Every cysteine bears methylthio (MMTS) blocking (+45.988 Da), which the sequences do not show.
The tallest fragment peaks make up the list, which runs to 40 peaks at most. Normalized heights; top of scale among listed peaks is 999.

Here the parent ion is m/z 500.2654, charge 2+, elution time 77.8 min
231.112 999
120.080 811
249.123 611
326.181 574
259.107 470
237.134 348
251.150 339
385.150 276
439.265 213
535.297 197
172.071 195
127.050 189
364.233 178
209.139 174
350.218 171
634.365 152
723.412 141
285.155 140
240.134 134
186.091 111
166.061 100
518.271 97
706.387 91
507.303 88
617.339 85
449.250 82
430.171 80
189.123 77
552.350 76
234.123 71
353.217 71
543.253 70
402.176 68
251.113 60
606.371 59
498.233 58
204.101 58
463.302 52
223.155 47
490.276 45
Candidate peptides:
1. EFGNIIHVA (confidence 0.99)
Mods: none | Molecular formula: C46H70N12O13 | Monoisotopic mass: 998.5185 Da | Precursor error: -2.3 ppm | Explained intensity: 62% | Bonds covered: 5 of 8 | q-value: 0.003 | Source protein: Uncharacterized protein (AXG93_399s1250, A0A176WL04) | Location: 1168-1176 | Precursor neutral mass: 998.516 Da
Peak assignments: imm. F 120.080 | int GN 172.071 | y(2) 189.123 | int HV-CO 209.139 | int IH-CO 223.155 | int HV 237.134 | a(2) 249.123 | int IH 251.150 | b(2)-H2O 259.107 | int GNI 285.155 | y(3) 326.181 | int IHV 350.218 | int IIH 364.233 | b(4)-H2O 430.171 | y(4) 439.265 | int IIHV 463.302 | b(5)-H2O 543.253 | y(5) 552.350 | y(7)-NH3 706.387 | y(7) 723.412

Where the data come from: Organism of origin: Marchantia polymorpha. Digest: trypsin. Data were collected with HCD fragmentation on Orbitrap Exploris 480.